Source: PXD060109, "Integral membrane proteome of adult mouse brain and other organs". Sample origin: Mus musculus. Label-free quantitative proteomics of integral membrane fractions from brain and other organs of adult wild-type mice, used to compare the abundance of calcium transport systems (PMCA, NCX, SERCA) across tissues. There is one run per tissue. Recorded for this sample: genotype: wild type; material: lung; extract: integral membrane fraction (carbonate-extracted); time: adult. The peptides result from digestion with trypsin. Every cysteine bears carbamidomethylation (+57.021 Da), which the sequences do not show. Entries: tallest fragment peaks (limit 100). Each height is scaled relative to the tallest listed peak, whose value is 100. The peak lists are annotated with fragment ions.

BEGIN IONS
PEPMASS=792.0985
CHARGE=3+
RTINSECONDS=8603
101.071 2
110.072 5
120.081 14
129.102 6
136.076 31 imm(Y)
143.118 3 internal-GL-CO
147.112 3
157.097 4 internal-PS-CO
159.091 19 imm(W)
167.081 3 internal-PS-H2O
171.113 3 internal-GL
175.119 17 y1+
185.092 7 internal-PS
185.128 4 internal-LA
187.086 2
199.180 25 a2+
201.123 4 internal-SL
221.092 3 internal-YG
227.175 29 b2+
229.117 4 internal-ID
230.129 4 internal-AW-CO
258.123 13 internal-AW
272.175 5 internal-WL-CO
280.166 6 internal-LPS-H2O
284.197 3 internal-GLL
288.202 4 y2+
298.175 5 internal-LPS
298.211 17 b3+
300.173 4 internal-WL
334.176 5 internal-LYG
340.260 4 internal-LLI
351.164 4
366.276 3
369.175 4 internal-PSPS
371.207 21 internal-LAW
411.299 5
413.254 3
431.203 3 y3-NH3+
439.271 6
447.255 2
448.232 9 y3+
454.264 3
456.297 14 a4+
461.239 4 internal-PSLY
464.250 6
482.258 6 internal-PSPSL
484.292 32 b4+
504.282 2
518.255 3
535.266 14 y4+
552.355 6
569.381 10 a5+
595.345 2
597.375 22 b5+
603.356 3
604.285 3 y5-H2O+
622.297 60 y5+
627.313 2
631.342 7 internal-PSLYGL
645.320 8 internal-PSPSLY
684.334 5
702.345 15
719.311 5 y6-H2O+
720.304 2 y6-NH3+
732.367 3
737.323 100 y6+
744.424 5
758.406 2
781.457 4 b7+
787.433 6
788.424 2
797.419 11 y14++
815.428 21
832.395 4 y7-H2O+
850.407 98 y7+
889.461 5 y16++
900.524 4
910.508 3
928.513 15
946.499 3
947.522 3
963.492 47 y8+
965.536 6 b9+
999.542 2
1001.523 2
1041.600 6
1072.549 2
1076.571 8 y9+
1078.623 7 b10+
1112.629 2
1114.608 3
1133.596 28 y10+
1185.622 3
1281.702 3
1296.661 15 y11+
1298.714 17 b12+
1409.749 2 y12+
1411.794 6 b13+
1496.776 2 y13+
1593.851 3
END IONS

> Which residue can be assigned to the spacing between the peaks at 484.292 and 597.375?
Gap of 113.083 observed, consistent with residue mass 113.084 for leucine or isoleucine (L/I).

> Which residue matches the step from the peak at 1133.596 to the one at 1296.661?
They sit 163.065 apart, and that matches tyrosine (Y) (residue mass 163.063).

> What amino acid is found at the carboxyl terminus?
Arginine, i.e. R.

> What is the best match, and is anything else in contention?
1. LLAWLPSPSLYGLLIDSSCIR - secure

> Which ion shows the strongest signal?
mz=737.323; ion=y6+; description=the last 6 residues (DSSCIR), charge 1+

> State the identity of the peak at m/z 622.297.
The ion observed at m/z 622.297 is y5+. It represents the last 5 residues (SSCIR), charge 1+.

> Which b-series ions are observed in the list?
b2, b3, b4, b5, b7, b9, b10, b12 and b13.

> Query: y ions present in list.
y1, y2, y3, y4, y5, y6, y7, y8, y9, y10, y11, y12, y13, y14 and y16.